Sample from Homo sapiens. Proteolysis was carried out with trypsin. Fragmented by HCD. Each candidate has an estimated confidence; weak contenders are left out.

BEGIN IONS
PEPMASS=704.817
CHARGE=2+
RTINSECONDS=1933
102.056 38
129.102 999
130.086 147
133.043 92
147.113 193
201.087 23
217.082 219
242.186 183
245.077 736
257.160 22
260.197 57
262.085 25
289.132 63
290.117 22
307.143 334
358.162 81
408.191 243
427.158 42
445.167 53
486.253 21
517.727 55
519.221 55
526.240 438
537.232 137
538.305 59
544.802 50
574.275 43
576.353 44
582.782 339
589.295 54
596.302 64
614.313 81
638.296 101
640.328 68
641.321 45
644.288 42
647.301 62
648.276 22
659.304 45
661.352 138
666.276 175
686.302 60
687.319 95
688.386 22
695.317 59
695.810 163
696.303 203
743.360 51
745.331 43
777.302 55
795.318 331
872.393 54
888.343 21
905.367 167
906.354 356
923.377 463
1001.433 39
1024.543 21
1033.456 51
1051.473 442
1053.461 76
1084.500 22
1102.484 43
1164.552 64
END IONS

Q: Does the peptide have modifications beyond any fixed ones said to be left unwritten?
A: Yes, it bears carbamidomethylation on C10.

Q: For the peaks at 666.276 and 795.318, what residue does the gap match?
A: They sit 129.042 apart, and that matches glutamate (E) (residue mass 129.043).

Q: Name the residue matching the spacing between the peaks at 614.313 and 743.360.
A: Difference 129.047, in line with glutamate (E) (residue mass 129.043).

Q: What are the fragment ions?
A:
y1-H2O: 129.102
b2: 245.077
y7: 923.377
y8: 1051.473
y8^2: 526.240
y7-NH3: 906.354
y9^2: 582.782
y2: 307.143
y6: 795.318
y3: 408.191
a2: 217.082
prec-NH3^2: 696.303
y1: 147.113
internal IK: 242.186
y5: 666.276
y7-H2O: 905.367
prec-H2O^2: 695.810
y1-NH3: 130.086
y4: 537.232
y10-H2O^2: 638.296
imm C(cam): 133.043
b5: 614.313
b3: 358.162
b5-H2O: 596.302
y9: 1164.552
y2-H2O: 289.132
y10^2: 647.301
y6-H2O: 777.302
y8-NH3^2: 517.727
y4-H2O: 519.221
b7: 872.393
y8-H2O: 1033.456
b6: 743.360
b9: 1102.484
b8: 1001.433
imm E: 102.056
internal TC(+57.02): 262.085
y2-NH3: 290.117
internal KQ: 257.160
b4: 486.253

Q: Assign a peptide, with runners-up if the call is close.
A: DEIKQEEETC(+57.02)K [firm]

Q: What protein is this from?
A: Remodeling and spacing factor 1 (RSF1, Q96T23), residues 416 to 426.

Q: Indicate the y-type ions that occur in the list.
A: y1, y2, y3, y4, y5, y6, y7, y8, y9 and y10.

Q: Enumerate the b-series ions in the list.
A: b2, b3, b4, b5, b6, b7, b8 and b9.